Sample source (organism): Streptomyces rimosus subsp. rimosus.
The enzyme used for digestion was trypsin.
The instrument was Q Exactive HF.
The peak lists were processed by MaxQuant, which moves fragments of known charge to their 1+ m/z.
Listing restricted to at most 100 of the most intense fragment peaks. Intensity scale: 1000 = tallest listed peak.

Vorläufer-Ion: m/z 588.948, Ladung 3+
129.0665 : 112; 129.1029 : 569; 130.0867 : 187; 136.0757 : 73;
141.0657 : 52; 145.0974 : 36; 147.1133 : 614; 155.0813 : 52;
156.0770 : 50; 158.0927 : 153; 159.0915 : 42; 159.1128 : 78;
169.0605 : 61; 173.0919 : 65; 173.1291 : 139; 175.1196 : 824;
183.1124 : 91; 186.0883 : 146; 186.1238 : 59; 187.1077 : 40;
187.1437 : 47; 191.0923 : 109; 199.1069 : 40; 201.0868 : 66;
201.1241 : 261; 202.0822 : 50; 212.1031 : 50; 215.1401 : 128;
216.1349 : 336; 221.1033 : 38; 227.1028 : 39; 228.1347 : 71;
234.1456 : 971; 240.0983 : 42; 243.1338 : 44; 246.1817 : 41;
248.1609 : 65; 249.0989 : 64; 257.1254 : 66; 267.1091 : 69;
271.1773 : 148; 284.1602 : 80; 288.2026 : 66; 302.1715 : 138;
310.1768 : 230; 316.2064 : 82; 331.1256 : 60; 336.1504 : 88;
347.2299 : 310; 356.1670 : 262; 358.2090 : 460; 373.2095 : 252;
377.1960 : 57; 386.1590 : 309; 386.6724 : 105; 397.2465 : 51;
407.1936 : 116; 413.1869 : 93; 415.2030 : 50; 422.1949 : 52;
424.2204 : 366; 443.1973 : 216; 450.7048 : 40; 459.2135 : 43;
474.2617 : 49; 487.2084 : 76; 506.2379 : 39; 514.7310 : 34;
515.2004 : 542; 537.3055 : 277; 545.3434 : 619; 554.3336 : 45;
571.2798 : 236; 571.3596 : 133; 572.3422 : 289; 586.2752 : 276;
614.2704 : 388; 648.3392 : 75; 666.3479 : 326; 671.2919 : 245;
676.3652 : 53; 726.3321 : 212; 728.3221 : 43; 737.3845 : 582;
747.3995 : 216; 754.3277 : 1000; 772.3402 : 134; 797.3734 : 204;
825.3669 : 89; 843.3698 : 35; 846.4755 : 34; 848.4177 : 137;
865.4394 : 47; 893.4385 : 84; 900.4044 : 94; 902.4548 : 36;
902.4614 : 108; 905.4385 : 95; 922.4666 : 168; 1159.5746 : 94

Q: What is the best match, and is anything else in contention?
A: [Gln->pyro-Glu]-QHHEVGTAGQAEINYK
Confidence: 99%

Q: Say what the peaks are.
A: 147.1133 -> y1+, 310.1768 -> y2+, 424.2204 -> y3+, 537.3055 -> y4+, 666.3479 -> y5+, 737.3845 -> y6+, 865.4394 -> y7+, 922.4666 -> y8+, 249.0989 -> b2+, 386.1590 -> b3+, 515.2004 -> b4+, 614.2704 -> b5+, 671.2919 -> b6+, 336.1504 -> b6++, 772.3402 -> b7+, 386.6724 -> b7++, 843.3698 -> b8+, 422.1949 -> b8++, 900.4044 -> b9+, 450.7048 -> b9++, 514.7310 -> b10++, 129.1029 -> y1-H2O+, 130.0867 -> y1-NH3+, 407.1936 -> y3-NH3+, 648.3392 -> y5-H2O+, 848.4177 -> y7-NH3+, 905.4385 -> y8-NH3+, 754.3277 -> b7-H2O+, 825.3669 -> b8-H2O+, 413.1869 -> b8-H2O++, 221.1033 -> a2+, 487.2084 -> a4+, 586.2752 -> a5+, 257.1254 -> internal AGQ, 136.0757 -> imm Y

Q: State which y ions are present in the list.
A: y1, y2, y3, y4, y5, y6, y7 and y8.

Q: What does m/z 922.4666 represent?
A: That's y8+ at m/z 922.4666, in other words the last 8 residues (GQAEINYK), charge 1+.

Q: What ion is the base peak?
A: The identity of the m/z 754.3277 peak is b7-H2O+: the first 7 residues (QHHEVGT), charge 1+ after loss of water.